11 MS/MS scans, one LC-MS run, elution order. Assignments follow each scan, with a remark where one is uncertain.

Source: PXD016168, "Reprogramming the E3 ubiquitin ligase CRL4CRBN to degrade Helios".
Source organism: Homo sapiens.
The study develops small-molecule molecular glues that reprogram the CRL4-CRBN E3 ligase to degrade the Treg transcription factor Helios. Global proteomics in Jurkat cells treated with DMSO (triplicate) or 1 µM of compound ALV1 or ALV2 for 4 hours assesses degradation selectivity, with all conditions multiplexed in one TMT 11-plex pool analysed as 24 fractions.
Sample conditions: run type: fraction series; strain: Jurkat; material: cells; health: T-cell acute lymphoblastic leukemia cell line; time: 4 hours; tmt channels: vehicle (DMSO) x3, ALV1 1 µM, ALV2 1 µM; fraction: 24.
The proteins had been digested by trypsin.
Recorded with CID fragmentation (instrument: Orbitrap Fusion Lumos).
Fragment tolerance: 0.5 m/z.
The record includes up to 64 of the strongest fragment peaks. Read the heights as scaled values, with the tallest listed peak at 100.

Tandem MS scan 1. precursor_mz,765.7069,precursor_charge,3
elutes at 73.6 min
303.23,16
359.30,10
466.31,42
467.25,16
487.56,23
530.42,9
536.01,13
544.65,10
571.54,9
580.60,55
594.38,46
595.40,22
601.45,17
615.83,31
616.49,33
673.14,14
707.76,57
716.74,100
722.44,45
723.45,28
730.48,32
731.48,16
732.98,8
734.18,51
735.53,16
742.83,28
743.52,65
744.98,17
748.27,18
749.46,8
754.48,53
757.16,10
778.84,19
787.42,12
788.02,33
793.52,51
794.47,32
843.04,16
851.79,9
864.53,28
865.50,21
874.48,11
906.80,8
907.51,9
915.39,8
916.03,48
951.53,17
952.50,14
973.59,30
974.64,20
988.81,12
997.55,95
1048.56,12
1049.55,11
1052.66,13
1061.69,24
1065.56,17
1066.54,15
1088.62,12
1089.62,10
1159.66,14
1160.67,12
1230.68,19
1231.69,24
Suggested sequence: [TMT6plex]-EELQ[Deamidated]SGVDAANSAAQQYQR
Probability: 98%
Alternatives: none found
Monoisotopic mass: 2294.0978 Da | Mass error: +0.5 ppm
Fragment ions: y2 at 303.23, y3 at 466.31, y4 at 594.38, y5 at 722.44, y6 at 793.52, y7 at 864.53, y8 at 951.53, y9 at 1065.56, b1 at 359.30, b3 at 601.45, b4 at 730.48, b6 at 874.48, b7 at 973.59, b8 at 1088.62, b9 at 1159.66, b9^2 at 580.60, b10 at 1230.68, b10^2 at 615.83, b11^2 at 673.14, b12^2 at 716.74, b14^2 at 787.42, b15^2 at 851.79, y9-17 at 1048.56, b9-18^2 at 571.54, b16-18^2 at 906.80, y3 13C at 467.25, y4 13C at 595.40, b4 13C at 731.48, y6 13C at 794.47, b7 13C at 974.64, b9 13C at 1160.67

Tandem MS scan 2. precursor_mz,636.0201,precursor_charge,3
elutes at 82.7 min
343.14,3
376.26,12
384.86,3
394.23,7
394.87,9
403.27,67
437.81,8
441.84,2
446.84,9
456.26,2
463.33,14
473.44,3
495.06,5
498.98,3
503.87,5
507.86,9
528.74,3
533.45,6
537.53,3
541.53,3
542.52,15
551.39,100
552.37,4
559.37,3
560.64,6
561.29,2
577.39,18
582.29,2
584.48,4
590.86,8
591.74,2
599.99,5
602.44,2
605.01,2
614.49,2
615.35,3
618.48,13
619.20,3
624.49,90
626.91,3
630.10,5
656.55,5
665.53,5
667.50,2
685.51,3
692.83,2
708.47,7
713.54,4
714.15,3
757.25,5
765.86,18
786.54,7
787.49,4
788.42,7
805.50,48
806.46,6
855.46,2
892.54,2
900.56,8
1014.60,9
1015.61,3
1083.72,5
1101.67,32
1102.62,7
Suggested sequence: [TMT6plex]-LLQTTNNSPMNSK[TMT6plex]
Probability: 99%
Alternatives: none found
Monoisotopic mass: 1905.0395 Da | Mass error: -0.6 ppm
Fragment ions: y1 at 376.26, y2 at 463.33, y3 at 577.39, y4 at 708.47, y5 at 805.50, y5^2 at 403.27, y6 at 892.54, y6^2 at 446.84, y7^2 at 503.87, b3 at 584.48, b4 at 685.51, b5 at 786.54, b6 at 900.56, b7 at 1014.60, b7^2 at 507.86, b8 at 1101.67, b8^2 at 551.39, b12^2 at 765.86, y3-18 at 559.37, y5-17 at 788.42, b4-18 at 667.50, b8-18^2 at 542.52, b9-18^2 at 590.86, y5 13C at 806.46, b7 13C at 1015.61

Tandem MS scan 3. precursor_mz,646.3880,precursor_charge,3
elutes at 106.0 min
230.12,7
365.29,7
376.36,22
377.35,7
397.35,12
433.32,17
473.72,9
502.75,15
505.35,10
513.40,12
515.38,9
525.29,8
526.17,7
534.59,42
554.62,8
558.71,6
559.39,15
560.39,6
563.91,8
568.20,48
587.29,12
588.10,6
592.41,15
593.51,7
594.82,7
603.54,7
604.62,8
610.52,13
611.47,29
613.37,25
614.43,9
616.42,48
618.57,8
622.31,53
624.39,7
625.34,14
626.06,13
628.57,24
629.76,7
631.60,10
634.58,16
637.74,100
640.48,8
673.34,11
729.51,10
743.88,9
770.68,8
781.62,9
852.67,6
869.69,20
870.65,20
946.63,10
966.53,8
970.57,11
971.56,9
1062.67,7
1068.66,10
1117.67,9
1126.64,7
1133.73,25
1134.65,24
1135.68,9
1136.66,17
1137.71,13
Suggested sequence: [TMT6plex]-IVINTVPQ[Deamidated]LHSEK[TMT6plex]
Probability: 80%
Alternatives: [TMT6plex]-IVIN[Deamidated]TVPQLHSEK[TMT6plex], 10%
The fragments leave the site open.
Fragment ions (first sequence): y1 at 376.36, y2 at 505.35, y3 at 592.41, y4 at 729.51, y4^2 at 365.29, y7 at 1068.66, y7^2 at 534.59, b5 at 770.68, b6 at 869.69, b7 at 966.53, b10^2 at 673.34, b12^2 at 781.62, b6-17 at 852.67, p-18^3 at 640.48, y1 13C at 377.35, y3 13C at 593.51

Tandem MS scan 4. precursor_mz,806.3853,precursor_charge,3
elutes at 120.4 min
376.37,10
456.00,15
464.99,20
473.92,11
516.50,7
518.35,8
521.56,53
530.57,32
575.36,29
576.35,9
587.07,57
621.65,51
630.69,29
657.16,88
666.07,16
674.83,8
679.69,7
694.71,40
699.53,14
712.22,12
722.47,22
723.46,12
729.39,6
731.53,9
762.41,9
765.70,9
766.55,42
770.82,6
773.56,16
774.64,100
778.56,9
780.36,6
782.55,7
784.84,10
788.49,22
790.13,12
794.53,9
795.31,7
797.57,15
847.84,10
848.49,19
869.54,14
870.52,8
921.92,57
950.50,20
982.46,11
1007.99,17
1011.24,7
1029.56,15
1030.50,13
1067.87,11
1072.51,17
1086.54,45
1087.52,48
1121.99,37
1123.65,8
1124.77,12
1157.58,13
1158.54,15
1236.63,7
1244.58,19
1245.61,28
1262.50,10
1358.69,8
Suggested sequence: [TMT6plex]-SHSGSSSSLLSAGC[Carbamidomethyl]FFGDEVR picked at isotope +1
Probability: 99%
Alternatives: none found
Monoisotopic mass: 2415.1328 Da
Fragment ions: y4 at 518.35, y5 at 575.36, y6 at 722.47, y7 at 869.54, y8 at 1029.56, y9 at 1086.54, y10 at 1157.58, y11 at 1244.58, y12^2 at 679.69, b8^2 at 473.92, b9^2 at 530.57, b10^2 at 587.07, b11^2 at 630.69, b12^2 at 666.07, b13^2 at 694.71, b14^2 at 774.64, b15^2 at 847.84, b16^2 at 921.92, b20^2 at 1121.99, b11-18^2 at 621.65, b12-18^2 at 657.16, b14-18^2 at 765.70, y5 13C at 576.35, y6 13C at 723.46, y7 13C at 870.52

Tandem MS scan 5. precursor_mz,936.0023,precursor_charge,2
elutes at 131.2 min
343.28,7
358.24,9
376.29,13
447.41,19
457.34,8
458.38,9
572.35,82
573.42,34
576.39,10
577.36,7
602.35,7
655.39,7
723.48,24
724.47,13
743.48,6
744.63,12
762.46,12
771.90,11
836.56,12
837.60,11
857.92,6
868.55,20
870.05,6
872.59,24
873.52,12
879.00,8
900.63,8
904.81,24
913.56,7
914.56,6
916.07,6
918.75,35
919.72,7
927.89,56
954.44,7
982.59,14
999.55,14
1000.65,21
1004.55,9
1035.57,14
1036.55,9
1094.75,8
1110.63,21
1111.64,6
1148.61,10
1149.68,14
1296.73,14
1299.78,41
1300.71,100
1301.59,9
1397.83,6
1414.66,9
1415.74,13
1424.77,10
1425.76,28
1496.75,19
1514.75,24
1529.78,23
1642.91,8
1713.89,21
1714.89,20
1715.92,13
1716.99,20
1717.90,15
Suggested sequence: [TMT6plex]-LNDGNEYLFQ[Deamidated]AK[TMT6plex]
Probability: 98%
Alternatives: none found
Monoisotopic mass: 1869.9878 Da | Mass error: +1.2 ppm
Fragment ions: y1 at 376.29, y2 at 447.41, y3 at 576.39, y4 at 723.48, y5 at 836.56, y6 at 999.55, y9 at 1299.78, y10 at 1414.66, b1 at 343.28, b2 at 457.34, b3 at 572.35, b5 at 743.48, b6 at 872.59, b7 at 1035.57, b8 at 1148.61, b10 at 1424.77, y1-18 at 358.24, y6-17 at 982.59, y7-18 at 1110.63, y10-17 at 1397.83, p-17^2 at 927.89, b3 13C at 573.42, y4 13C at 724.47, b6 13C at 873.52, b7 13C at 1036.55

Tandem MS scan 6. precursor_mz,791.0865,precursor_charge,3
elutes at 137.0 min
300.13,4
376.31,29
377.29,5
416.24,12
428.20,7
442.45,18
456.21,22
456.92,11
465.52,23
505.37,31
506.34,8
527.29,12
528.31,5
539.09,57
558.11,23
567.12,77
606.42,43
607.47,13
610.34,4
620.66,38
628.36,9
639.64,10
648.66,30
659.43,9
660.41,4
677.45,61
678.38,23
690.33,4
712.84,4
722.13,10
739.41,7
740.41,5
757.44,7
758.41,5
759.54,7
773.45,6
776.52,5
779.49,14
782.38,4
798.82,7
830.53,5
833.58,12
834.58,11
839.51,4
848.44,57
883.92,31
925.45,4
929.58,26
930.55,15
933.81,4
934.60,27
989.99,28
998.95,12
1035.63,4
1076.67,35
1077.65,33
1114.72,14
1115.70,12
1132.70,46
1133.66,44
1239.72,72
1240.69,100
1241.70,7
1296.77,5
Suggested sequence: [TMT6plex]-SVPTS[Formyl]TVFYPSDGVATEK[TMT6plex]
Probability: 35%
Alternatives: [TMT6plex]-SVPTST[Formyl]VFYPSDGVATEK[TMT6plex], 20%; [TMT6plex]-SVPT[Formyl]STVFYPSDGVATEK[TMT6plex], 20%; [TMT6plex]-S[Formyl]VPTSTVFYPSDGVATEK[TMT6plex], 5%
The fragments leave the site open.
Fragment ions (first sequence): y1 at 376.31, y2 at 505.37, y3 at 606.42, y4 at 677.45, y5 at 776.52, y6 at 833.58, y8 at 1035.63, y9 at 1132.70, y9^2 at 567.12, y10^2 at 648.66, y11^2 at 722.13, b2 at 416.24, b6 at 830.53, b7 at 929.58, b7^2 at 465.52, b8 at 1076.67, b8^2 at 539.09, b9 at 1239.72, b9^2 at 620.66, b15^2 at 883.92, b17^2 at 998.95, y4-18 at 659.43, y5-17 at 759.54, y1 13C at 377.29, y2 13C at 506.34, y3 13C at 607.47, y4 13C at 678.38

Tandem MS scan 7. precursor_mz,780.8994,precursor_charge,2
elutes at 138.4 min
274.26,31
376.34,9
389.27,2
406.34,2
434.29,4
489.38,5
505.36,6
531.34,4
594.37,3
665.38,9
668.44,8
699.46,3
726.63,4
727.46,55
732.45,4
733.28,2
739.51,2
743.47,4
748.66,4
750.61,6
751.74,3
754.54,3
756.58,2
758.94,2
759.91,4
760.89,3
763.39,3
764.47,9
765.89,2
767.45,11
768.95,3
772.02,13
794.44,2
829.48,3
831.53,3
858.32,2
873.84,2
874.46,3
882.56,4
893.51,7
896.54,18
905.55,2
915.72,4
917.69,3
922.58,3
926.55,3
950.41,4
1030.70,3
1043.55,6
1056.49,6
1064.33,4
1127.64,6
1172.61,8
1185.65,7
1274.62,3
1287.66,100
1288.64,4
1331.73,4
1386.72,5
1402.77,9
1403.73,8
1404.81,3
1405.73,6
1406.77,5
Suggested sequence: [TMT6plex]-GFAYVQ[Deamidated]FEDVR
Probability: 99%
Alternatives: none found
Monoisotopic mass: 1559.7823 Da | Mass error: +1.2 ppm
Fragment ions: y2 at 274.26, y3 at 389.27, y5 at 665.38, y6 at 794.44, y7 at 893.51, y8 at 1056.49, y9 at 1127.64, y10 at 1274.62, b2 at 434.29, b3 at 505.36, b4 at 668.44, b5 at 767.45, b6 at 896.54, b7 at 1043.55, b8 at 1172.61, b9 at 1287.66, b10 at 1386.72, a2 at 406.34, a5 at 739.51, p-18^2 at 772.02, b9 13C at 1288.64

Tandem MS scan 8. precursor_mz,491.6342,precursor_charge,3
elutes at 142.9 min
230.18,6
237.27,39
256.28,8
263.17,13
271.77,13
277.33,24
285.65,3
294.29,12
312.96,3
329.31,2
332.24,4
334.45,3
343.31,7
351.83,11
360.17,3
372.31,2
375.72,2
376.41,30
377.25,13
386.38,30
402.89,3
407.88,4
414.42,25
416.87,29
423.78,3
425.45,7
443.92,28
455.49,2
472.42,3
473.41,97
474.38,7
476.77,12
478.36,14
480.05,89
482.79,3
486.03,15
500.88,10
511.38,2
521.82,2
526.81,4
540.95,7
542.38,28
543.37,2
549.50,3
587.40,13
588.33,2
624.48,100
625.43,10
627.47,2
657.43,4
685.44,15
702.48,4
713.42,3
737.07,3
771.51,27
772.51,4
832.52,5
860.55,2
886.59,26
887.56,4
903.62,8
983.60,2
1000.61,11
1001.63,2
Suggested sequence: [TMT6plex]-LAPLFDNPK[TMT6plex]
Probability: 99%
Alternatives: none found
Monoisotopic mass: 1471.8804 Da | Mass error: +0.2 ppm
Fragment ions: y1 at 376.41, y2 at 473.41, y2^2 at 237.27, y3 at 587.40, y3^2 at 294.29, y4 at 702.48, y4^2 at 351.83, y5^2 at 425.45, b1 at 343.31, b2 at 414.42, b3 at 511.38, b4 at 624.48, b4^2 at 312.96, b5 at 771.51, b6 at 886.59, b6^2 at 443.92, b7 at 1000.61, b7^2 at 500.88, b8^2 at 549.50, y4-17 at 685.44, y5-17 at 832.52, a2 or b5^2 at 386.38, p-18^3 at 486.03, y2 13C at 474.38, y3 13C at 588.33, b4 13C at 625.43, b5 13C at 772.51, b6 13C at 887.56, b7 13C at 1001.63

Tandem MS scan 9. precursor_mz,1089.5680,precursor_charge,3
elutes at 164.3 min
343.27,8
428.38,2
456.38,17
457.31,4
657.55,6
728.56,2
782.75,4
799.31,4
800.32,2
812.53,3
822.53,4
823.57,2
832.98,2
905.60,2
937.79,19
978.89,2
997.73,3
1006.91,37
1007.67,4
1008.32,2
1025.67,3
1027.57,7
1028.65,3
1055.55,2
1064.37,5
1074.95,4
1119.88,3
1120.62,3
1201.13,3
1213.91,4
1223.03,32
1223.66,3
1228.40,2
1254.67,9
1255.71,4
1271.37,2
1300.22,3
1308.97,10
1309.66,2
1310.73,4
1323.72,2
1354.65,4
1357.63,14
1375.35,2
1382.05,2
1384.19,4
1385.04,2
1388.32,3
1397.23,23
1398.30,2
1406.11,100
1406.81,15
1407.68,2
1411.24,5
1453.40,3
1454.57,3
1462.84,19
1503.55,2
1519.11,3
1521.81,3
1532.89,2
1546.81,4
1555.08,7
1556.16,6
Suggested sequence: no confident match

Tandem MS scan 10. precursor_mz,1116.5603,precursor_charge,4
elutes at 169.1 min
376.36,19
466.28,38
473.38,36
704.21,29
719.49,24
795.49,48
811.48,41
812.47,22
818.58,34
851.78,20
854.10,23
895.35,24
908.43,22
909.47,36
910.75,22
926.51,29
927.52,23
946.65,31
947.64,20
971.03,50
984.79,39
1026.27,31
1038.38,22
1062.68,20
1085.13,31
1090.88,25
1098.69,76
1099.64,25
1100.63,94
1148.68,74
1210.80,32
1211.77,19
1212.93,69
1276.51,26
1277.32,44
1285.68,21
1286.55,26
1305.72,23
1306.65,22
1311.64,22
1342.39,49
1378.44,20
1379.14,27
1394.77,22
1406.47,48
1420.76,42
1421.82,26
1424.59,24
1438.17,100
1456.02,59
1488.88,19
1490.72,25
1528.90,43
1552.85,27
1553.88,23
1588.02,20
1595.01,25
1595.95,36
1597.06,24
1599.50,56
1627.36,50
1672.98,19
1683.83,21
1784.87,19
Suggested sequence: [TMT6plex]-ENVFVGPTHPVGQDNFTQVQQMQVSAEM[Oxidation]PLILTDHPGR picked at isotope +1
Probability: 95%
Alternatives: none found
Monoisotopic mass: 4461.2048 Da
Fragment ions: y4 at 466.28, y7 at 795.49, y8 at 908.43, y12 at 1394.77, y14 at 1552.85, y27^2 at 1528.90, y29^3 at 1085.13, b2 at 473.38, b4 at 719.49, b5 at 818.58, b9 at 1210.80, b11^2 at 704.21, b14^2 at 854.10, b16^2 at 984.79, b19^2 at 1148.68, b20^2 at 1212.93, b22^2 at 1342.39, b23^2 at 1406.47, b24^2 at 1456.02, b27^2 at 1599.50, b28^2 at 1672.98, y24^2 or b35^3 at 1379.14, b9 13C at 1211.77, y14 13C at 1553.88

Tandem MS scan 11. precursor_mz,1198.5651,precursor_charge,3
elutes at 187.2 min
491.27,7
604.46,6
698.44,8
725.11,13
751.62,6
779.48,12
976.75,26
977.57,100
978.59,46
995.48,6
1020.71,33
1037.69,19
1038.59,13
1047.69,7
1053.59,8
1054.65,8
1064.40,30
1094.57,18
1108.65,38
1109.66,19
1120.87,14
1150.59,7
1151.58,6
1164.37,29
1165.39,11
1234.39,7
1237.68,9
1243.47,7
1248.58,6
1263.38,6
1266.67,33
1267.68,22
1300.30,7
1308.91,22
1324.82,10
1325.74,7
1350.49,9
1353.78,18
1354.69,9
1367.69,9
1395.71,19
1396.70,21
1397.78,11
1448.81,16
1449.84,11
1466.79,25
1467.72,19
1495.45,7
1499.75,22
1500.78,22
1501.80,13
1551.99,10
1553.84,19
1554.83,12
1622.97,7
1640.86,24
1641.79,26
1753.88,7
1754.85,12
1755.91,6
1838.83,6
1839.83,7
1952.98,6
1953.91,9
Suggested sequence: [TMT6plex]-DSM[Oxidation]TVSEVTASISSPSEEDASEMPEFLDK[TMT6plex] picked at isotope +1
Probability: 99%
Alternatives: none found
Monoisotopic mass: 3591.6738 Da
Fragment ions: y2 at 491.27, y3 at 604.46, y4 at 751.62, y6 at 977.57, y7 at 1108.65, y8 at 1237.68, y9 at 1324.82, y10 at 1395.71, y10^2 at 698.44, y15 at 1952.98, y16^2 at 1020.71, y17^2 at 1064.40, y18^2 at 1120.87, y19^2 at 1164.37, b5 at 779.48, b7 at 995.48, b8 at 1094.57, b10 at 1266.67, b11 at 1353.78, b12 at 1466.79, b13 at 1553.84, b14 at 1640.86, b17 at 1953.91, b23^2 at 1308.91, b26^2 at 1495.45, b27^2 at 1551.99, y14-17 at 1838.83, b10-18 at 1248.58, b12-18 at 1448.81, y6 13C at 978.59, y7 13C at 1109.66, b10 13C at 1267.68, b11 13C at 1354.69, b12-18 13C at 1449.84, b12 13C at 1467.72, b13 13C at 1554.83, b14 13C at 1641.79, y14-17 13C at 1839.83